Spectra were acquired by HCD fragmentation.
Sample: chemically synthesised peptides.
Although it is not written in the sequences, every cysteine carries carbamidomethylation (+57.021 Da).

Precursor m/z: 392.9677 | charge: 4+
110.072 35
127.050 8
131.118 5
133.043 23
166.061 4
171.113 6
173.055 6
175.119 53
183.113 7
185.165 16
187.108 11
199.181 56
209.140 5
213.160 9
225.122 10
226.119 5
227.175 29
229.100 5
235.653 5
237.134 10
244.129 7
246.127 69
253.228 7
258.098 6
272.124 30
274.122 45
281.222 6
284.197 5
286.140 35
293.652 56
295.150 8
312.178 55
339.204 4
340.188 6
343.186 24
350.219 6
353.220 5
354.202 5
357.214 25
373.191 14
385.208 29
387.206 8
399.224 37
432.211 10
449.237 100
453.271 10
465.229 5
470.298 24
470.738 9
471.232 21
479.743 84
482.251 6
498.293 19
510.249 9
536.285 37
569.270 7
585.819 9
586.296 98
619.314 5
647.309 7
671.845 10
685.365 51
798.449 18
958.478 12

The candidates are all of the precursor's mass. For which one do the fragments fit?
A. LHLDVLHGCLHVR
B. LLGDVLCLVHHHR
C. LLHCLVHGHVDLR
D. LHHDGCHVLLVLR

Choose B, LLGDVLCLVHHHR. Matched b and y fragment ions: 1 for A, 18 for B, 3 for C and 1 for D.

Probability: 99%
Peak annotations: 110.072 = Imm-H, 133.043 = Imm-C(cam), 171.113 = internal-LG, 173.055 = internal-GD, 175.119 = y1, 185.165 = internal-VL-CO, 199.181 = a2, 209.140 = internal-VH-CO, 213.160 = internal-VL, 225.122 = y3++, 227.175 = b2, 237.134 = internal-VH, 246.127 = internal-LC-CO, 272.124 = internal-GDV, 274.122 = internal-LC, 284.197 = b3, 286.140 = internal-LGD, 293.652 = y4++, 295.150 = y2-NH3, 312.178 = y2, 343.186 = y5++, 350.219 = internal-LVH, 373.191 = internal-VLC, 385.208 = internal-LGDV, 387.206 = internal-LCL, 399.224 = b4, 432.211 = y3-NH3, 449.237 = y3, 470.298 = a5, 471.232 = y7-NH3++, 479.743 = y7++, 498.293 = b5, 510.249 = internal-CLVH, 536.285 = y8++, 569.270 = y4-NH3, 585.819 = y9++, 586.296 = y4, 671.845 = y11++, 685.365 = y5, 798.449 = y6, 958.478 = y7